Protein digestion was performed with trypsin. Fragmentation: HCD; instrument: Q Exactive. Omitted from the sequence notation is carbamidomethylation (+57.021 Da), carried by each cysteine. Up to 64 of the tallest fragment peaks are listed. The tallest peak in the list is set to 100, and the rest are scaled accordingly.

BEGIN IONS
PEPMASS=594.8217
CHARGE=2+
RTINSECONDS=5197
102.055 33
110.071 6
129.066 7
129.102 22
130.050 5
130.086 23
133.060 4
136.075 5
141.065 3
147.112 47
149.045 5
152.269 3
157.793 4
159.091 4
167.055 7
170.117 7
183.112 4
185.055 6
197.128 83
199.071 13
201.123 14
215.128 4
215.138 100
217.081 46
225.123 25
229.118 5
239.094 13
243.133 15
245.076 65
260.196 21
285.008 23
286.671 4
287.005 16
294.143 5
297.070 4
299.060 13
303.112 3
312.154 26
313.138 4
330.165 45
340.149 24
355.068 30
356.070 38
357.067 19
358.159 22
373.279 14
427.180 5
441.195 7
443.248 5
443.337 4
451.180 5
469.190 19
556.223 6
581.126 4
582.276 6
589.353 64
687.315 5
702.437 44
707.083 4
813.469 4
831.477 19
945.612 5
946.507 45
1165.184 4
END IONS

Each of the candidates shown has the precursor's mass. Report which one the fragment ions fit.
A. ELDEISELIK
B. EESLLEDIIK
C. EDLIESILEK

A, that is, ELDEISELIK. Matched b and y ions per candidate: 10 for A, 3 for B and 6 for C.

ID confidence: 99%
Identified fragments:
102.055: a1
129.102: y1-18
130.086: y1-17
147.112: y1
183.112: internal IS-18
199.071: internal SE-18
201.123: internal IS
215.138: a2
217.081: internal SE
225.123: b2-18
229.118: internal LD
243.133: b2
245.076: internal DE
260.196: y2
286.671: y5-17^2
330.165: a3
340.149: b3-18
358.159: b3
373.279: y3
443.248: internal ISEL
469.190: b4-18
582.276: b5-18
589.353: y5
687.315: b6
702.437: y6
813.469: y7-18
831.477: y7
946.507: y8